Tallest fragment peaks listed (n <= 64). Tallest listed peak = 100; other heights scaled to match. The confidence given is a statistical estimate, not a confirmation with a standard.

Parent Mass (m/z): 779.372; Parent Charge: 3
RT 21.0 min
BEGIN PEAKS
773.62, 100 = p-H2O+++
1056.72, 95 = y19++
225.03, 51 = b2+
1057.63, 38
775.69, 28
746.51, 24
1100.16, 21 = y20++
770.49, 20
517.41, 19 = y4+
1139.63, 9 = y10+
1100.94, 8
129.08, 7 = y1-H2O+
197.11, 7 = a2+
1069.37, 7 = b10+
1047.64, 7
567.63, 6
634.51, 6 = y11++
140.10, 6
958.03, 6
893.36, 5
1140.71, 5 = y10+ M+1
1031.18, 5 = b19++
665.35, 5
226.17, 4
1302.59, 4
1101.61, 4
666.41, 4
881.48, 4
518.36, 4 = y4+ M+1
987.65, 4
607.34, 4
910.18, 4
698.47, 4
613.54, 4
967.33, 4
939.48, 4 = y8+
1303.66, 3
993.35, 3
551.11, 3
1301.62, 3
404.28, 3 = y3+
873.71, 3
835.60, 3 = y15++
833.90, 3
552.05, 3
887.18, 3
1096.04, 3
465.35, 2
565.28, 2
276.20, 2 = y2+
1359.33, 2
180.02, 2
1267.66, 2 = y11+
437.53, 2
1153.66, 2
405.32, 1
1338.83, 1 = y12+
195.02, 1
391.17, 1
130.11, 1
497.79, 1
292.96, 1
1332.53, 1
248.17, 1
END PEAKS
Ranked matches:
1) HSPTEDDESAKAEADVHLKEK | 99%
Modified residues: none
Formula: C97H154N28O39
Monoisotopic mass: 2335.0928 Da
Explained intensity: 59%
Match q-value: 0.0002
Order not shown by the fragments: P3-D6, D7-S9, A12-E13, A14-H17, E20-K21

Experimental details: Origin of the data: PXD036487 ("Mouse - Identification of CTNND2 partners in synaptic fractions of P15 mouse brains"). organism=Mus musculus. Sample details: strain: Swiss; material: brain synaptic membrane fraction; time: postnatal day 15. The digest was prepared with trypsin. Instrument: Orbitrap Fusion; fragmentation: HCD. Fragment masses are of low resolution, good to about 0.5 m/z.